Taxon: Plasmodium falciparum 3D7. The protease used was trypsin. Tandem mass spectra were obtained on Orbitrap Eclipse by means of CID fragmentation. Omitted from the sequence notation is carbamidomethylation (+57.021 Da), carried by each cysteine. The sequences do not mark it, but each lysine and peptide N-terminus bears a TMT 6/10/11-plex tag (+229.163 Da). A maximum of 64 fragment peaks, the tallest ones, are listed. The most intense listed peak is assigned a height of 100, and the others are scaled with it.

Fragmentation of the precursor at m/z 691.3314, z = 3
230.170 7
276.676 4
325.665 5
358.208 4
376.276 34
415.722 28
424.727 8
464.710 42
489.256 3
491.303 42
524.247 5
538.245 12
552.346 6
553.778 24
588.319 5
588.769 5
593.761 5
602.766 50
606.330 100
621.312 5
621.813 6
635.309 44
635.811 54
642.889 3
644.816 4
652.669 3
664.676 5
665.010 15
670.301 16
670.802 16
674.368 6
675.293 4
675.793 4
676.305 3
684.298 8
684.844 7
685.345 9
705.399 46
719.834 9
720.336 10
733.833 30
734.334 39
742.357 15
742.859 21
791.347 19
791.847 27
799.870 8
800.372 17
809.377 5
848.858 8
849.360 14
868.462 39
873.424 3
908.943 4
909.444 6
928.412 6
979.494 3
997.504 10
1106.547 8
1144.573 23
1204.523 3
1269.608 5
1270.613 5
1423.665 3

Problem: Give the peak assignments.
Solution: 606.33: y(3); 635.81: b(8)-H3PO4++ 13C; 602.77: b(7)++; 705.40: y(4); 635.31: b(8)-H3PO4++; 464.71: b(5)++; 491.30: y(2); 734.33: b(9)++ 13C; 868.46: y(5); 376.28: y(1); 733.83: b(9)++; 415.72: b(5)-H3PO4++; 791.85: b(10)++ 13C; 553.78: b(7)-H3PO4++; 1144.57: y(7); 742.86: b(10)-H3PO4++ 13C; 791.35: b(10)++; 742.36: b(10)-H3PO4++; 849.36: b(11)++ 13C; 538.25: b(6)++; 997.50: y(6); 685.35: b(9)-H3PO4++ 13C; 799.87: b(11)-H3PO4++; 848.86: b(11)++; 684.30: b(8)++; 1106.55: b(7)-H3PO4; 230.17: cleaved tag; 684.84: b(9)-H3PO4++; 552.35: b(3)-H3PO4; 928.41: b(5); 588.32: y(3)-H2O; 1270.61: b(8)-H3PO4 13C; 325.67: b(3)++; 593.76: b(7)-H2O++; 1269.61: b(8)-H3PO4; 675.79: b(8)-H2O++ 13C; 276.68: b(3)-H3PO4++; 358.21: b(4)-H3PO4++; 675.29: b(8)-H2O++; 979.49: y(6)-H2O; 489.26: b(6)-H3PO4++; 1204.52: b(7)

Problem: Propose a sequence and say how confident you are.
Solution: PRS[+79.9663]YDFEYVDDK
P(correct): 99%
Other contenders: -

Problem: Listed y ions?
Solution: y1, y2, y3, y4, y5, y6 and y7.

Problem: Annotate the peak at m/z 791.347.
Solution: m/z: 791.347 | Ion: b(10)++ | Description: the first 10 residues (PRSYDFEYVD), charge 2+

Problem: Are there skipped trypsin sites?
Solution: 1 left uncut: after R2.

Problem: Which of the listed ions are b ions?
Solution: b3, b5, b6, b7, b8, b9, b10 and b11.